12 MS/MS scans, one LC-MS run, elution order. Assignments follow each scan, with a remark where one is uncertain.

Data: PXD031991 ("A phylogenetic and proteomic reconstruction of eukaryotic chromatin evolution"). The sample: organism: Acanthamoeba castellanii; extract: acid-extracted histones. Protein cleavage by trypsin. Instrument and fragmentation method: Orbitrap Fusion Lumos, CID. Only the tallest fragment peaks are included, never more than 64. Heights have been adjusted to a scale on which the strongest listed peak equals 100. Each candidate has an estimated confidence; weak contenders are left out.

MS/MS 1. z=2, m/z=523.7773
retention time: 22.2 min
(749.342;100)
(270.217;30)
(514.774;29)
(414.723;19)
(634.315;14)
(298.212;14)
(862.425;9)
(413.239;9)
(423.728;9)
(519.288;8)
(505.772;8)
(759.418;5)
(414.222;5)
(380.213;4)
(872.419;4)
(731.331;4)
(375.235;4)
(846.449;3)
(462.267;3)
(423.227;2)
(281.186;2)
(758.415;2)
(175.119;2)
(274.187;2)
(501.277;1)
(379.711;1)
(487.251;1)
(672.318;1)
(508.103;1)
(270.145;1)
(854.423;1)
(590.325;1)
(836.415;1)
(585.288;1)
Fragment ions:
y1: 175.119
y2: 274.187
y3: 375.235
y4: 462.267
y5: 519.288
y6: 634.315
y7: 749.342
y8: 862.425
b2: 298.212
b3: 413.239
b5: 585.288
b6: 672.318
y5-H2O: 501.277
y7-H2O: 731.331
b2-NH3: 281.186
b8-H2O: 854.423
a2: 270.217
precursor-H2O++: 514.774
Call: K[+56.0262]LDDGSTVR
Confidence: 75%
Runners-up: [+56.0262]-KLDDGSTVR (10%)
Positional isomers that this scan does not fully resolve.

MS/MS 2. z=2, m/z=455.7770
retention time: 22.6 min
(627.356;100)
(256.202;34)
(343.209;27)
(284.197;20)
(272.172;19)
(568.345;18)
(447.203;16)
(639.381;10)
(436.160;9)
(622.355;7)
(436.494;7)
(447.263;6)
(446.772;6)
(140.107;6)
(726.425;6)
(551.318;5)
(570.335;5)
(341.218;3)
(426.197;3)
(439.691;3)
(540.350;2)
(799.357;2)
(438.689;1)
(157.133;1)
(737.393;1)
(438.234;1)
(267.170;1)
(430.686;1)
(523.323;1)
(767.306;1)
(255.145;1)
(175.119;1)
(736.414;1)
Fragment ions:
y1: 175.119
y2: 272.172
y3: 343.209
y5: 570.335
y6: 627.356
y7: 726.425
b2: 284.197
b3: 341.218
b5: 568.345
b6: 639.381
y2-NH3: 255.145
b2-NH3: 267.170
b4-NH3: 438.234
b5-NH3: 551.318
b6-NH3: 622.355
a1: 157.133
a2: 256.202
a5: 540.350
precursor-H2O++: 446.772
precursor-NH3++: 447.263
Call: K[+56.0262]VGNIAPR
Confidence: 75%
Runners-up: [+56.0262]-KVGNIAPR (10%)
Positional isomers that this scan does not fully resolve.

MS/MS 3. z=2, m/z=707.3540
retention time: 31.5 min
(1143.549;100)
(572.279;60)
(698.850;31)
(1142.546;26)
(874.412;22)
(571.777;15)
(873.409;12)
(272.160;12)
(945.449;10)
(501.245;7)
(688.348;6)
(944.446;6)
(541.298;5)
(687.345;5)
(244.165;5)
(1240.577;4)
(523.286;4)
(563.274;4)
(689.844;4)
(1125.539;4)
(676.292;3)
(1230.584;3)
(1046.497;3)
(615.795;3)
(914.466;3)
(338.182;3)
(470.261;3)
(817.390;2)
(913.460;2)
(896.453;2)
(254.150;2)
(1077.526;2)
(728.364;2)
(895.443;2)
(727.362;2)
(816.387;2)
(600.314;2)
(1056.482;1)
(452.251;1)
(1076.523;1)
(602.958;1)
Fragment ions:
y2: 338.182
y3: 501.245
y4: 600.314
y5: 687.345
y6: 816.387
y7: 873.409
y8: 944.446
y10: 1142.546
y10++: 571.777
b2: 272.160
b4: 470.261
b5: 541.298
b7: 727.362
b9: 913.460
b10: 1076.523
b2-H2O: 254.150
b4-H2O: 452.251
b5-H2O: 523.286
b9-H2O: 895.443
a2: 244.165
b9 isotope: 914.466
Call: K[+56.0262]SPTAGESVYYR
Confidence: 75%
Runners-up: [+56.0262]-KSPTAGESVYYR (15%)
Positional isomers that this scan does not fully resolve.

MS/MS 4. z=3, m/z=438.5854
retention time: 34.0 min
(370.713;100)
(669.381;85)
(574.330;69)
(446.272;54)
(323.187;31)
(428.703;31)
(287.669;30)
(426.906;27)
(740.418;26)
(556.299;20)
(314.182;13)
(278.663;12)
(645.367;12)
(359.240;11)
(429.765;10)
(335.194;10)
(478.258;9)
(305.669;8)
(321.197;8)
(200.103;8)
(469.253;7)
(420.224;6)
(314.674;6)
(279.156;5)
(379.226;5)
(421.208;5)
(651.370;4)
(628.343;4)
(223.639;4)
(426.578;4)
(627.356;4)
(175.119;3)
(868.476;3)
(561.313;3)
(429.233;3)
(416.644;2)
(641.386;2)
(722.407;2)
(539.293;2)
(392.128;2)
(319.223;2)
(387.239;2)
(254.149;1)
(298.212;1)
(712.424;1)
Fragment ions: -
Call: unknown

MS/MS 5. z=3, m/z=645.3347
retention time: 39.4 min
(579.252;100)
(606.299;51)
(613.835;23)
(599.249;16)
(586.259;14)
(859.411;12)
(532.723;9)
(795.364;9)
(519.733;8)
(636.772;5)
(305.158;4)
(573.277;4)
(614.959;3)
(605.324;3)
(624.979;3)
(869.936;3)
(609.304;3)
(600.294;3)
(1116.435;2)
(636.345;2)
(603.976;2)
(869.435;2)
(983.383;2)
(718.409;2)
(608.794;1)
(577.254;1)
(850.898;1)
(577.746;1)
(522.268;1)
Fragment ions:
y5: 605.324
y6: 718.409
y15++: 869.435
b11++: 608.794
y9-NH3++: 522.268
b11-NH3++: 600.294
y15++ isotope: 869.936
Call: PVEAGKEYDVQITEISR
Confidence: 60%

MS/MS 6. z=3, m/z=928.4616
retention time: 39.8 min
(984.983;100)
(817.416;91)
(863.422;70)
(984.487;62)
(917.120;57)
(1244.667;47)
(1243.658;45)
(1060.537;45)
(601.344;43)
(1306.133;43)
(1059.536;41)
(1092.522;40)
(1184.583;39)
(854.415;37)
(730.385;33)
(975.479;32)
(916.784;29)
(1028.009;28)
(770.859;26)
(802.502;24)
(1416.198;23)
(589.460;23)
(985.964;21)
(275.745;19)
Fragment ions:
y4: 601.344
y5: 730.385
y6: 817.416
y8: 1059.536
y9: 1243.658
b15++: 770.859
b16-NH3++: 854.415
b18-NH3++: 975.479
y8 isotope: 1060.537
y9 isotope: 1244.667
Call: EHAEHAAGHLSADTIK[+56.0262]EISEK[+56.0262]NQR
Confidence: 40%

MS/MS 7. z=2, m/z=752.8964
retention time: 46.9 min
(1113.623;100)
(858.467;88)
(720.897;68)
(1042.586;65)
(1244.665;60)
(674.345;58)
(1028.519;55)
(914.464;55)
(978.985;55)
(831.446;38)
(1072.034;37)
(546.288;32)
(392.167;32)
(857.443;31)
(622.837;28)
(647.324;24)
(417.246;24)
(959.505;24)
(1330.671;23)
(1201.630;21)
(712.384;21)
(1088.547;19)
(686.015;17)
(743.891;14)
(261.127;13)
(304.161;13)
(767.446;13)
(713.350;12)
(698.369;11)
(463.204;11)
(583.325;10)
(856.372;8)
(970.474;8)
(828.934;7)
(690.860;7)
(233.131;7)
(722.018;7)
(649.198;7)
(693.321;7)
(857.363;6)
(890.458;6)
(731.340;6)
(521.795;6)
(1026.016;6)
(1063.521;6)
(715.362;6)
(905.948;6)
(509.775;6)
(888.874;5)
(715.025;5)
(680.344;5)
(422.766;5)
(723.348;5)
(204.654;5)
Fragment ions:
y2: 304.161
y3: 417.246
y4: 546.288
y5: 674.345
y6: 858.467
y7: 1042.586
y7++: 521.795
y8: 1113.623
y9: 1244.665
y9++: 622.837
b2: 261.127
b3: 392.167
b4: 463.204
b5: 647.324
b6: 831.446
b7: 959.505
b8: 1088.547
b9: 1201.630
b10: 1330.671
b5-CH4SO: 583.325
b6-CH4SO: 767.446
a2: 233.131
precursor-CH4SO++: 720.897
precursor-H2O++: 743.891
Call: M[+15.9949]LMAK[+56.0262]K[+56.0262]QELER
Confidence: 90%
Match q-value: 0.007; Residues whose order the peaks leave open: M1-L2

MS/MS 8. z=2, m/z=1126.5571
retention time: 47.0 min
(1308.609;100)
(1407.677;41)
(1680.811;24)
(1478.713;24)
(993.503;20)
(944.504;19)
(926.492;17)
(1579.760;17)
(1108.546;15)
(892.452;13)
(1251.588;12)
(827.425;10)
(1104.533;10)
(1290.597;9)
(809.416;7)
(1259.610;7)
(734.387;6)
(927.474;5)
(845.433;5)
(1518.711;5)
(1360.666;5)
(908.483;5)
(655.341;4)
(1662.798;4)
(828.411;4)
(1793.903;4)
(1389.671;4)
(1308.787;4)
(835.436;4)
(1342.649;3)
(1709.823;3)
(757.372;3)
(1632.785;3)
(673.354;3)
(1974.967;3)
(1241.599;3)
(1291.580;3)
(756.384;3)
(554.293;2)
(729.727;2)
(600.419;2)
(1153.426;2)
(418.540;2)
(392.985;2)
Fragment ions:
y6: 734.387
y7: 835.436
y8: 892.452
y9: 993.503
y11: 1251.588
y12: 1308.609
y13: 1407.677
y14: 1478.713
y15: 1579.760
y16: 1680.811
y17: 1793.903
b7: 673.354
b9: 845.433
b10: 944.504
b13: 1259.610
b14: 1360.666
b17: 1632.785
b20: 1974.967
y10-H2O: 1104.533
y12-H2O: 1290.597
y12-NH3: 1291.580
y13-H2O: 1389.671
y16-H2O: 1662.798
b6-H2O: 554.293
b7-H2O: 655.341
b8-H2O: 756.384
b8-NH3: 757.372
b9-H2O: 827.425
b9-NH3: 828.411
b10-H2O: 926.492
b10-NH3: 927.474
b13-H2O: 1241.599
b14-H2O: 1342.649
Call: SGVNTLTTAVGEETGTNTGK[+56.0262]MK
Confidence: 90%
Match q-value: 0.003; Residues whose order the peaks leave open: S1-T5, T18-K20, M21-K22

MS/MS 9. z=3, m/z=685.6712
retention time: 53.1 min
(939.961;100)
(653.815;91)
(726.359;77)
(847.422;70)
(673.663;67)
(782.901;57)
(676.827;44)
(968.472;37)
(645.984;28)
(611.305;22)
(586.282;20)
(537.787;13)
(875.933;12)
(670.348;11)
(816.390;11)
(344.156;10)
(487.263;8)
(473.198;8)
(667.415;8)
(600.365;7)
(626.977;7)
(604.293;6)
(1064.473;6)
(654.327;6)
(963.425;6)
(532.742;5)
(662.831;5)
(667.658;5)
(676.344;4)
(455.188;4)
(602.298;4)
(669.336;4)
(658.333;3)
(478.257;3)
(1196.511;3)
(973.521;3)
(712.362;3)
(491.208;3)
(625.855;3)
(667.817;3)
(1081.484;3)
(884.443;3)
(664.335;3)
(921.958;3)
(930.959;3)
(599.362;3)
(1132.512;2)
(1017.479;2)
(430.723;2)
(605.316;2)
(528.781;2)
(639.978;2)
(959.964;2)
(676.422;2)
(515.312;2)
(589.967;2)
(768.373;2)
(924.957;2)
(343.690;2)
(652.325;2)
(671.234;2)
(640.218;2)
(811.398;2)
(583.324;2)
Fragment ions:
y5: 491.208
y6: 604.293
y17++: 930.959
b6++: 343.690
b8++: 430.723
b9: 973.521
b9++: 487.263
b10++: 537.787
b11++: 611.305
b12++: 676.827
b13++: 726.359
b14++: 782.901
b15++: 847.422
b16++: 875.933
b17++: 939.961
b18++: 968.472
y4-H2O: 344.156
y5-H2O: 473.198
y6-H2O: 586.282
y8-H2O: 816.390
y9-H2O: 963.425
y10-H2O: 1064.473
y14-H2O++: 768.373
y17-H2O++: 921.958
b9-H2O++: 478.257
b10-H2O++: 528.781
b11-H2O++: 602.298
b12-H2O++: 667.817
b18-NH3++: 959.964
precursor-CH4SO+++: 664.335
Call: GHHGIK[+56.0262]SSLTM[+15.9949]MVIEGQGT
Confidence: 90%
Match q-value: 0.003; Residues whose order the peaks leave open: G1-H2, H3-K6

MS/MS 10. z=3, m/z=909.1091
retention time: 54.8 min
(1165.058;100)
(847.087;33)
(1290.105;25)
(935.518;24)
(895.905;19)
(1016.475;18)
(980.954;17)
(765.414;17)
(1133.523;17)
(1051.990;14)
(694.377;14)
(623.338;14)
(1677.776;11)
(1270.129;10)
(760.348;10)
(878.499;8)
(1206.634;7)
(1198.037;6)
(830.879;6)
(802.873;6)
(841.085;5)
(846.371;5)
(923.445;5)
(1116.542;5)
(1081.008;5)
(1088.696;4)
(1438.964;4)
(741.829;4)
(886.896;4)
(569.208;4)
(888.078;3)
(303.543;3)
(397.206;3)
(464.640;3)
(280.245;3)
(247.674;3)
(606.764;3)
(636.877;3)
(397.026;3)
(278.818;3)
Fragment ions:
y4: 623.338
y5: 694.377
y6: 765.414
y7: 878.499
y8: 935.518
y11: 1206.634
y20++: 1081.008
y21++: 1116.542
y22++: 1165.058
y24++: 1270.129
y24+++: 847.087
b4: 397.206
b15++: 760.348
b17++: 846.371
b18++: 895.905
b20++: 980.954
b21++: 1016.475
b22++: 1051.990
b23++: 1133.523
b24++: 1198.037
b25++: 1290.105
b18-H2O++: 886.896
Call: DAPLPASMQAHEEAAGDVGLAAYEK[+56.0262]K
Confidence: 70%
Runners-up: DAPLPASMQAHEEAAGDVGLAAYEKK[+56.0262] (20%)
Positional isomers that this scan does not fully resolve.

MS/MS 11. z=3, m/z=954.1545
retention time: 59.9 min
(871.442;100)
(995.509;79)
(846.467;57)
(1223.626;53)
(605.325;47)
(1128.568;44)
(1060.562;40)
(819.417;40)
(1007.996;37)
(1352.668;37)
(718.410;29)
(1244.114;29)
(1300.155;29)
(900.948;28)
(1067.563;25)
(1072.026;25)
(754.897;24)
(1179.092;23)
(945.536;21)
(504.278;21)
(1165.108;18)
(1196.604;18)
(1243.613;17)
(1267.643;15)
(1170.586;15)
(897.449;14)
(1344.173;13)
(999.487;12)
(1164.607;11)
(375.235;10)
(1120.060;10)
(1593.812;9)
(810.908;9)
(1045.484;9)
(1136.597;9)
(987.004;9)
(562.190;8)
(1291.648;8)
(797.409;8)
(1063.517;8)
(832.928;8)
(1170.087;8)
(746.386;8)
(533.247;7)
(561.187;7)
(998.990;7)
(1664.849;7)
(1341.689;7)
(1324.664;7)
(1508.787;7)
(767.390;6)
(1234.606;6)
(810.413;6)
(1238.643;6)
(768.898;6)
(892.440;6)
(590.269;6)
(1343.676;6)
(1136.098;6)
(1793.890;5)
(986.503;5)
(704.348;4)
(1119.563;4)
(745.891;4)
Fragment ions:
y3: 375.235
y4: 504.278
y5: 605.325
y6: 718.410
y7: 846.467
y8: 945.536
y9: 1060.562
y10: 1223.626
y11: 1352.668
y12++: 768.898
y13: 1593.812
y13++: 797.409
y14: 1664.849
y14++: 832.928
y15: 1793.890
y15++: 897.449
y17++: 995.509
y19++: 1136.098
y20++: 1164.607
b4: 533.247
b5: 590.269
b7: 871.442
b9: 1067.563
b10: 1196.604
b11: 1267.643
b12: 1324.664
b13: 1508.787
b13++: 754.897
b14++: 819.417
b15++: 900.948
b17++: 1007.996
b18++: 1072.026
b19++: 1128.568
b20++: 1179.092
b21++: 1243.613
b22++: 1300.155
b23++: 1343.676
y17-H2O++: 986.503
y17-NH3++: 987.004
y23-NH3++: 1344.173
b13-H2O++: 745.891
b13-NH3++: 746.386
b14-H2O++: 810.413
b14-NH3++: 810.908
b15-NH3++: 892.440
b17-H2O++: 998.990
b17-NH3++: 999.487
b18-NH3++: 1063.517
b19-H2O++: 1119.563
b19-NH3++: 1120.060
b20-H2O++: 1170.087
b20-NH3++: 1170.586
b21-H2O++: 1234.606
b22-NH3++: 1291.648
y19++ isotope: 1136.597
y20++ isotope: 1165.108
b21++ isotope: 1244.114
Call: RDNFGPK[+56.0262]PVEAGK[+56.0262]EYDVQITEISR
Confidence: 55%

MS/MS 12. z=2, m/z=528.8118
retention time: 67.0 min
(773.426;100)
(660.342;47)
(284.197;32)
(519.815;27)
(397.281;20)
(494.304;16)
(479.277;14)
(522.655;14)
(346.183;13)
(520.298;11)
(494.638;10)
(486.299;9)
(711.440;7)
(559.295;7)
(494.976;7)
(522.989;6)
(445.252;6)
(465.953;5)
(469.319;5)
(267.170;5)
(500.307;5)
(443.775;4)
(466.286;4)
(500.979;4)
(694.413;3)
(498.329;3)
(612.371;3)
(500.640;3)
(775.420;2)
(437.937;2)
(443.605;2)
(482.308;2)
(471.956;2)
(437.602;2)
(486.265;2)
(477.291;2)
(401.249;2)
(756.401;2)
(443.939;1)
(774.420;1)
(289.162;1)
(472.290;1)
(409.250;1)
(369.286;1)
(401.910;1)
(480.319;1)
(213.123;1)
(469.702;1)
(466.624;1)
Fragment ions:
y2: 289.162
y3: 346.183
y4: 445.252
y5: 559.295
y6: 660.342
y7: 773.426
y8++: 479.277
b2: 284.197
b3: 397.281
b4: 498.329
b5: 612.371
b6: 711.440
y7-NH3: 756.401
b2-NH3: 267.170
b4-H2O: 480.319
b6-NH3: 694.413
a3: 369.286
precursor-NH3++: 520.298
Call: VK[+56.0262]ITNVGNR
Confidence: 90%
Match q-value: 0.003; Residues whose order the peaks leave open: N8-R9